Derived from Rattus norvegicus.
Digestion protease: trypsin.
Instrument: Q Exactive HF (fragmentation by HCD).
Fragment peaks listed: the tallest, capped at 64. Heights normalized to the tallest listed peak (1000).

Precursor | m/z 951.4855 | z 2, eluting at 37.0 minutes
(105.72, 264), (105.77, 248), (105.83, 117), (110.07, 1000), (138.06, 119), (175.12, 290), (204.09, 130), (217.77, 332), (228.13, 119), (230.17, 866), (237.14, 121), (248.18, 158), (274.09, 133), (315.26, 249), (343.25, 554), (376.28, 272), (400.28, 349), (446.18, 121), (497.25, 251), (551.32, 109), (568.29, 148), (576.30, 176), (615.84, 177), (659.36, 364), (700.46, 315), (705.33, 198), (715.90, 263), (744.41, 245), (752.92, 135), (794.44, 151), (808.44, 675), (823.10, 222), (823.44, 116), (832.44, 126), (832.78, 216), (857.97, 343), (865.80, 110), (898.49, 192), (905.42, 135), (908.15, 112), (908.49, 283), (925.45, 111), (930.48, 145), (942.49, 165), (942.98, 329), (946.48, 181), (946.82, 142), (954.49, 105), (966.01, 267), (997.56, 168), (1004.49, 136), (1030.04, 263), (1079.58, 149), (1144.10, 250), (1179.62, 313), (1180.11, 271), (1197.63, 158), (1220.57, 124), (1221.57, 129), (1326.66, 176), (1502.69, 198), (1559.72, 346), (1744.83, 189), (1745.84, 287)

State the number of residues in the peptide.
Its length is 15 residues.

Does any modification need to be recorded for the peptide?
Yes, namely a TMT 6/10/11-plex tag on the N-terminus and carbamidomethylation on C13.

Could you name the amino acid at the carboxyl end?
Residue: arginine (R).

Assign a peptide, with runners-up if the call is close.
* [TMT6plex]-LGPGQSEVAEELC[Carbamidomethyl]QR | 0.99

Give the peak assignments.
175.12 is y(1)+, 576.30 is y(4)+, 705.33 is y(5)+, 905.42 is y(7)+, 1004.49 is y(8)+, 1220.57 is y(10)+, 1502.69 is y(13)+, 1559.72 is y(14)+, 343.25 is b(1)+, 400.28 is b(2)+, 898.49 is b(7)+, 997.56 is b(8)+, 1197.63 is b(10)+, 446.18 is y(3)-NH3+, 1179.62 is b(10)-H2O+, 315.26 is a(1)+, 942.49 is p-H2O++, 942.98 is p-NH3++, 230.17 is whole tag, 1221.57 is y(10)+ isotope

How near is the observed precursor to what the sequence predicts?
By calculation the m/z is 951.4831, which means an error of +2.6 ppm.

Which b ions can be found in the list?
b1, b2, b7, b8 and b10.

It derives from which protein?
Myomegalin (Pde4dip, Q9WUJ3), residues 605 to 619 (other genes whose proteins hold it: 1).